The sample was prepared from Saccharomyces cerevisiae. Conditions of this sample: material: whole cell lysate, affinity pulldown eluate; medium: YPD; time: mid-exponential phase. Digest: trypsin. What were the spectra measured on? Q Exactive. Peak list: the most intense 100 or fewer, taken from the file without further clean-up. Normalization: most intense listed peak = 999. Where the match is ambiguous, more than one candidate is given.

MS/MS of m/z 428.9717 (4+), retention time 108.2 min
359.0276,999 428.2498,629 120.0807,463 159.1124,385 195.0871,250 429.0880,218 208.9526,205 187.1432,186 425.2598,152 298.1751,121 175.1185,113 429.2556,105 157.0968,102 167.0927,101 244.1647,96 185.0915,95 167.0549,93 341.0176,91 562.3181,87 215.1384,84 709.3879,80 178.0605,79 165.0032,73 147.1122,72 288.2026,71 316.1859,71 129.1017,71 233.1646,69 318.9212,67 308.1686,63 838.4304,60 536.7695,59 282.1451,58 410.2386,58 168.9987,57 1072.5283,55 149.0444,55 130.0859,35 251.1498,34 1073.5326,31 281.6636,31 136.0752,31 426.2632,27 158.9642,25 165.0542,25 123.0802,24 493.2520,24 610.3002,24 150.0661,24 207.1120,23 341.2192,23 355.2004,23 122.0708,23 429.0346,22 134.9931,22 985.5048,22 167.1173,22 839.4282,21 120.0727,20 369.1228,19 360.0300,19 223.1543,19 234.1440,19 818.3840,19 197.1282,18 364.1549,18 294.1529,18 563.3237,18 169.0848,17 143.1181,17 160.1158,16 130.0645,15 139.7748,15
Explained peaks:
y1 +R: 175.1185
y2 +I: 288.2026
y3 +H: 425.2598
y4 +H: 562.3181
y4(2+): 281.6636
y5 +F: 709.3879
y5(2+): 355.2004
y6 +E: 838.4304
y7 +F: 985.5048
y7(2+): 493.2520
y8 +S: 1072.5283
y8(2+): 536.7695
y9(2+) +F: 610.3002
a2: 159.1124
VGH internal: 294.1529
GHL internal: 308.1686
immonium F: 120.0807
a2 isotope: 160.1158
y3 isotope: 426.2632
y4 isotope: 563.3237
y6 isotope: 839.4282
y8 isotope: 1073.5326
Shortlist:
* SVGHLFSFEFHHIR - 99%
Formula: C81H113N23O19
Mass error: -0.4 ppm
Species: Saccharomyces cerevisiae
Measured neutral mass: 1711.858 Da
Residues the ladder does not order: S1-L5